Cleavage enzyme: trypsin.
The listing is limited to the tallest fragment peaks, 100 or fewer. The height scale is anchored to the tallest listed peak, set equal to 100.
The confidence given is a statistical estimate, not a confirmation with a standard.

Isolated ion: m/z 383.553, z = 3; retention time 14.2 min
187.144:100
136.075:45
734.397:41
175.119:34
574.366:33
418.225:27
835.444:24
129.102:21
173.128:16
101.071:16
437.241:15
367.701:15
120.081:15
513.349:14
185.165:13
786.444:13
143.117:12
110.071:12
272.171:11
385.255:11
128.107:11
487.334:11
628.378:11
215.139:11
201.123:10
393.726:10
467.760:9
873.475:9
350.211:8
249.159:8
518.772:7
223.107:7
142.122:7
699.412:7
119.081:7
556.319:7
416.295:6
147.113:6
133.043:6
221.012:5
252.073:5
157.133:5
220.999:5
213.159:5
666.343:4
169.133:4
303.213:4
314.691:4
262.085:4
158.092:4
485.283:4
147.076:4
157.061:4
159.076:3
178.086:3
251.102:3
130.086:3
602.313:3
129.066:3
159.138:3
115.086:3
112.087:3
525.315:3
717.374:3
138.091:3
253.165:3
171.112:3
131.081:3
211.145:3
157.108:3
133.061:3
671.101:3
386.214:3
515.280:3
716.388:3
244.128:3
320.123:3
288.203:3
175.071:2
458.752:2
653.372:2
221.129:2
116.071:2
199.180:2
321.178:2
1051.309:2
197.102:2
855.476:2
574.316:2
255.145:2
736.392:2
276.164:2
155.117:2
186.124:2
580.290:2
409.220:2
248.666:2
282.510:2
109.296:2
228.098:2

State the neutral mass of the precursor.
Subtract 1.00728 from the m/z and multiply the result by 3: 1147.637 Da.

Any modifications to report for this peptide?
Yes, the peptide carries carbamidomethylation on C5.

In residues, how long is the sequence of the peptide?
10 residues in total.

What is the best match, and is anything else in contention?
TIVTC[Carbamidomethyl]SALKR
Reliability: 0.99
Next best: none close

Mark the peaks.
mz,ion
112.087,imm(R-NH3)
133.043,imm(C(cam))
157.108,y1-H2O
158.092,y1-NH3
175.119,y1
187.144,a2
215.139,b2
303.213,y2
367.701,y6 2+
409.220,y7-H2O 2+
416.295,y3
418.225,y7 2+
458.752,y8-H2O 2+
467.760,y8 2+
487.334,y4
574.366,y5
716.388,y6-H2O
717.374,y6-NH3
734.397,y6
835.444,y7

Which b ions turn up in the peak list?
b2.

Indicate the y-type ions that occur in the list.
y1, y2, y3, y4, y5, y6, y7 and y8.

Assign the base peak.
m/z 187.144: a2, the first 2 residues (TI), charge 1+, minus CO.